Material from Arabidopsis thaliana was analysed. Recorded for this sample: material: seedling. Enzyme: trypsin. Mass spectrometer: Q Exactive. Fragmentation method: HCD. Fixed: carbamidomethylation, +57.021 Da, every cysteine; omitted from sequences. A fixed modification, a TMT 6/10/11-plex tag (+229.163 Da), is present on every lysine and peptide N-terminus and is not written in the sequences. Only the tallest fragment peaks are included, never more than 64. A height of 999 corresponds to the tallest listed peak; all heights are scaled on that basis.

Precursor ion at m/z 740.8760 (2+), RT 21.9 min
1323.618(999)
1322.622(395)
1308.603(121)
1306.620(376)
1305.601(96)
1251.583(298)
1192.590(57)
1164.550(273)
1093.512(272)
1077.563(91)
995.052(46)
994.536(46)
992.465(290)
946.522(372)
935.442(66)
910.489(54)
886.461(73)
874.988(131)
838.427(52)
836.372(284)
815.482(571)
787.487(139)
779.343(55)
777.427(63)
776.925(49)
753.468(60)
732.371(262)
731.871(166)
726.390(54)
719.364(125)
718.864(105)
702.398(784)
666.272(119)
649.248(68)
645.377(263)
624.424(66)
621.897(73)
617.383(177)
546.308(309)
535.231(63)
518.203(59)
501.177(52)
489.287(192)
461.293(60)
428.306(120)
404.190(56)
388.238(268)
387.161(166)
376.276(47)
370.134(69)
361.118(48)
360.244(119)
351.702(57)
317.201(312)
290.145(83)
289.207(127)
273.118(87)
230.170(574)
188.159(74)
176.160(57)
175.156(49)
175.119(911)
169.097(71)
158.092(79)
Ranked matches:
  SATGVGIMMNDR - very high
Formula: C57[13C]4H106N17[15N]O20S2
Mass error: -0.2 ppm
Intensity explained: 66%
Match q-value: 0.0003
Residues whose order the peaks leave open: none
Ion assignments: 158.092 [y1-NH3], 175.119 [y1], 230.170 [whole tag], 273.118 [y2-NH3], 289.207 [a1], 290.145 [y2], 317.201 [b1], 360.244 [a2], 361.118 [internal MND], 387.161 [y3-NH3], 388.238 [b2], 404.190 [y3], 461.293 [a3], 489.287 [b3], 518.203 [y4-NH3], 535.231 [y4], 546.308 [b4], 617.383 [a5], 645.377 [b5], 649.248 [y5-NH3], 666.272 [y5], 702.398 [b6], 731.871 [prec-H2O++], 732.371 [prec-H2O++ iso1], 787.487 [a7], 815.482 [b7], 836.372 [y7], 935.442 [y8], 946.522 [b8], 992.465 [y9], 1077.563 [b9], 1093.512 [y10], 1164.550 [y11]